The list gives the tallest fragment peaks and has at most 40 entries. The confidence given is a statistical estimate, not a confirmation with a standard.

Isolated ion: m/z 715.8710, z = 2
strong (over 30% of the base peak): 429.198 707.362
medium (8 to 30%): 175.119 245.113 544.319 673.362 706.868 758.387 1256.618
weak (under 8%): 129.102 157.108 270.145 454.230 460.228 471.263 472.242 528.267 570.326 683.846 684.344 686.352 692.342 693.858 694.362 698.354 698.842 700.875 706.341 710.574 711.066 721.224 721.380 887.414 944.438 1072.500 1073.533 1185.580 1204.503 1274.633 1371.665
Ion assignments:
y1: 175.12
y5: 544.32
y6: 673.36
y12: 1274.63
b4: 471.26
b7: 758.39
b8: 887.41
b9: 944.44
b10: 1072.50
b11: 1185.58
b12: 1256.62
y1-H2O: 157.11
prec-H2O^2+: 706.87
prec-NH3^2+: 707.36
Candidate: RNSLTGEEGQLAR, high, 99%
Mods: none
Elemental formula: C57H99N21O22
Monoisotopic mass: 1429.7274 Da
Measured neutral mass: 1429.727 Da

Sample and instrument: Sample details: run type: standard. Spectra were acquired by HCD fragmentation. Source: synthetic peptides.